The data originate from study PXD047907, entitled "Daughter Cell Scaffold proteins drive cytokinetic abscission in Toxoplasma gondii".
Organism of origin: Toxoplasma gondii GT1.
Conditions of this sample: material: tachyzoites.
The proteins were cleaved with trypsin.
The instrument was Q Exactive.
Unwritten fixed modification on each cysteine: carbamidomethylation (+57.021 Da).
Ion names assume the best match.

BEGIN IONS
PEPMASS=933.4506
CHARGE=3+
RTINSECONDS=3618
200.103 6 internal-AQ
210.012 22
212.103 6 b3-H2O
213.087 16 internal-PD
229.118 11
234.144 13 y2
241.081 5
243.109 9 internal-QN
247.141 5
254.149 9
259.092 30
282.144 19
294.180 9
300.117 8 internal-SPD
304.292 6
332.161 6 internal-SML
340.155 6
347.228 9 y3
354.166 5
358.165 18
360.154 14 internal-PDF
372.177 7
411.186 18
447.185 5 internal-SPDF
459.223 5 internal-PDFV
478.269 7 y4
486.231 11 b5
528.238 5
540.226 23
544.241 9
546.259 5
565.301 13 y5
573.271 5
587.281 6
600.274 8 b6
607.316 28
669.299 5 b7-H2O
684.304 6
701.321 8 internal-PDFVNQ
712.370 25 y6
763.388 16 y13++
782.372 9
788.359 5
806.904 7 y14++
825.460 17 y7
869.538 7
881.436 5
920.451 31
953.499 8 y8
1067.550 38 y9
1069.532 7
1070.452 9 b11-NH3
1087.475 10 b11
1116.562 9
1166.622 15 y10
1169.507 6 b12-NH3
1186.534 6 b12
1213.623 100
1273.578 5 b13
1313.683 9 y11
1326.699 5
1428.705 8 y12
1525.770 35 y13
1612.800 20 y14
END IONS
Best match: ASAQQNSGTNQVSPDFVNQIFSMLSK - 99%
Elemental formula: C119H188N34O42S | Theoretical neutral mass: 2797.3341 Da | Precursor mass error: -1.5 ppm | Bonds covered: 16 of 25 | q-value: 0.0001 | Species: Toxoplasma gondii | Observed mass: 2797.330 Da